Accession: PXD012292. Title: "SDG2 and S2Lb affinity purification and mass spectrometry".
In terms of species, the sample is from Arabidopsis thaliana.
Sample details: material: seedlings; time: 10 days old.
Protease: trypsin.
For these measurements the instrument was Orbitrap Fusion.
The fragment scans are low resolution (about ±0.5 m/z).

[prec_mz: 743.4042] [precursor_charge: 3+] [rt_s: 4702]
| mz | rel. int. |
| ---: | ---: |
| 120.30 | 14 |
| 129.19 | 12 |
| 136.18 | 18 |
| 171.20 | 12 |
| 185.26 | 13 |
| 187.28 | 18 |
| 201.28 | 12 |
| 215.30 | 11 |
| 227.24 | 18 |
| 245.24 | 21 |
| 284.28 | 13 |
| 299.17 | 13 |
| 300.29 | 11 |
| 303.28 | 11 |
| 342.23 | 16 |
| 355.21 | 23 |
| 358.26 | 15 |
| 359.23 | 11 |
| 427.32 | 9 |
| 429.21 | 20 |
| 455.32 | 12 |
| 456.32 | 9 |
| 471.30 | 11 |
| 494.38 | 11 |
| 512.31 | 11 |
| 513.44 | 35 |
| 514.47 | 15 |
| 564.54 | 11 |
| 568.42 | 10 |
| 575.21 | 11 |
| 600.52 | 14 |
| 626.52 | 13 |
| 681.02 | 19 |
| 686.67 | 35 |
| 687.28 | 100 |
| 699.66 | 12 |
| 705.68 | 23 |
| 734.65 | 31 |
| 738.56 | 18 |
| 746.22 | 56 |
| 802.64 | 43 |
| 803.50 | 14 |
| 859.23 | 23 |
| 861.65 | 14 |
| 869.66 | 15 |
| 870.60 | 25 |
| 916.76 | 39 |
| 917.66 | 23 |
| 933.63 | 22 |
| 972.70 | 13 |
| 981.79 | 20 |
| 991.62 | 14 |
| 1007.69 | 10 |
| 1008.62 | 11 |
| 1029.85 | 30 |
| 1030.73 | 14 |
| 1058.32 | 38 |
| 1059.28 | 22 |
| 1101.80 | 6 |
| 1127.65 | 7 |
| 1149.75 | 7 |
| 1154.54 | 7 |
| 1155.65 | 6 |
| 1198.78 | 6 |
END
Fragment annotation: y2 303.28, y4 513.44, y5 626.52, y10 1127.65, y10 2+ 564.54, y11 1198.78, y13 2+ 746.22, y14 2+ 802.64, y15 2+ 859.23, y16 2+ 916.76, y18 2+ 1029.85, y19 2+ 1058.32, b2 171.20, b5 512.31, b7 738.56, b10 1101.80, b13 2+ 687.28, y1-H2O 129.19, imm(Y) 136.18, y4 iso1 514.47
First choice: LGPEDLIYEASANQTLPLRK (99%)
Calculated mass: 2227.1848 Da
Precursor error: +2.7 ppm
Explained intensity: 43%
Cleavages seen: 12 of 19
Observed mass: 2227.191 Da